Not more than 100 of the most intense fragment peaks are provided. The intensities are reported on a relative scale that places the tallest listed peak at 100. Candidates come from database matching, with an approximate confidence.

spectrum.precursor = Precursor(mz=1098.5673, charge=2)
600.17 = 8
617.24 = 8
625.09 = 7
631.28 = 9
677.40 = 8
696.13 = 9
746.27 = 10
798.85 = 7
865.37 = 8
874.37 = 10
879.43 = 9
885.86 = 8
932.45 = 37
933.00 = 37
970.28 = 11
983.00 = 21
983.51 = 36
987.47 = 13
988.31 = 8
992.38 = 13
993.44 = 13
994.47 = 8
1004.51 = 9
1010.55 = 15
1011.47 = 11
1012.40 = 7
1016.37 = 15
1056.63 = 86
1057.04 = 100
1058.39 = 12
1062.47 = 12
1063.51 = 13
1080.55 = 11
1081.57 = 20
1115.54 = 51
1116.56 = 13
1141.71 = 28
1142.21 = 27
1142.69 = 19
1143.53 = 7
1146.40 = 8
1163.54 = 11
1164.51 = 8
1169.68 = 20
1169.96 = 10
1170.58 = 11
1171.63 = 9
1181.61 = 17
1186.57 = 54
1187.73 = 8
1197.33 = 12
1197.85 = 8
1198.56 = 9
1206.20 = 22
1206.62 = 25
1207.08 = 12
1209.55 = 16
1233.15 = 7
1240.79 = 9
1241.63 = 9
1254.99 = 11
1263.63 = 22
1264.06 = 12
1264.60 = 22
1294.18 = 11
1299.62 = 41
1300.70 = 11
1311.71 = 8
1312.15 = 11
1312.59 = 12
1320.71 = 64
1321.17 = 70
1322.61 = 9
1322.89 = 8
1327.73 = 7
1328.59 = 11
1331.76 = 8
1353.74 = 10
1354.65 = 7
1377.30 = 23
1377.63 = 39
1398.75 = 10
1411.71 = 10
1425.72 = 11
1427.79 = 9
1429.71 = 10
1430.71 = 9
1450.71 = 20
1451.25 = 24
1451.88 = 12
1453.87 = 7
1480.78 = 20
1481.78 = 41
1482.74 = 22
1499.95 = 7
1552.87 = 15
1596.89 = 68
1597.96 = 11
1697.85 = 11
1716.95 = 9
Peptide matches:
  GFFFTPTVIAGALQDDEIVR - confident
Mods: none; Molecular formula: C102H154N24O30; Theoretical neutral mass: 2195.1263 Da; Precursor error: -2.8 ppm; Matched intensity: 27%; Bonds covered: 12 of 19; Measured neutral mass: 2195.120 Da
Matched peaks:
y15: 1596.89
y11: 1186.57
y10: 1115.54
y12: 1299.62
b10: 1081.57
b14: 1450.71
b12: 1209.55
b9: 1010.55
b10-H2O: 1063.51
y10 13C: 1116.56
y8: 987.47
y9: 1058.39
y15 13C: 1597.96
y16: 1697.85
y12 13C: 1300.70
b9 13C: 1011.47
y13: 1398.75
y7: 874.37
y6: 746.27
b13: 1322.61
b8-H2O: 879.43
y5: 631.28
y8 13C: 988.31
b5: 600.17
y11 13C: 1187.73
y14: 1499.95
y15++: 798.85

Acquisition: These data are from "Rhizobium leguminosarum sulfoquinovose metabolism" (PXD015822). Sample organism: Rhizobium cf. leguminosarum. Sample details: material: whole cell lysate; treatment: sulfoquinovose. Digestion enzyme: trypsin. Instrument and fragmentation method: LTQ Orbitrap Elite, CID. Fragment masses are of low resolution, good to about 0.5 m/z.